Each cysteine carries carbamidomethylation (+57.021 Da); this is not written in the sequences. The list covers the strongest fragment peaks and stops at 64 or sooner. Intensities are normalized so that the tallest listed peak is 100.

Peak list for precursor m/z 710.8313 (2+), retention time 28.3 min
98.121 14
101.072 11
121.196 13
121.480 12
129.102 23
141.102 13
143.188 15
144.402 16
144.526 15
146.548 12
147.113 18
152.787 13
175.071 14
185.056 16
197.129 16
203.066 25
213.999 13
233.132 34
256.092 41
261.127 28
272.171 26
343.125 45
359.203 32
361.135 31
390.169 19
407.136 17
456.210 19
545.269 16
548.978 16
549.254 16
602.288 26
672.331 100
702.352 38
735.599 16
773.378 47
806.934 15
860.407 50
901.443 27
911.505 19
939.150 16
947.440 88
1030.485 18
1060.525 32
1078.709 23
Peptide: DSASLSSTPSESPR, 99%
PTMs: none | Theoretical neutral mass: 1419.6478 Da | Precursor error: +0.2 ppm | Bonds covered: 8 of 13 | Order not shown by the fragments: D1-S2, A3-S4, P9-E11, P13-R14
Ion assignments:
175.071,a2
185.056,b2-H2O
203.066,b2
256.092,b3-H2O
272.171,y2
343.125,b4-H2O
359.203,y3
361.135,b4
456.210,b5-H2O
672.331,y6
773.378,y7
860.407,y8
947.440,y9
1060.525,y10

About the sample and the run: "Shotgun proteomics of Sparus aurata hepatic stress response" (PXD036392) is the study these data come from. The sample was obtained from Sparus aurata. Recorded for this sample: material: liver; trial: hypoxia; time: 48 h. The protein sample was treated with trypsin for digestion. Analysis was carried out on Q Exactive.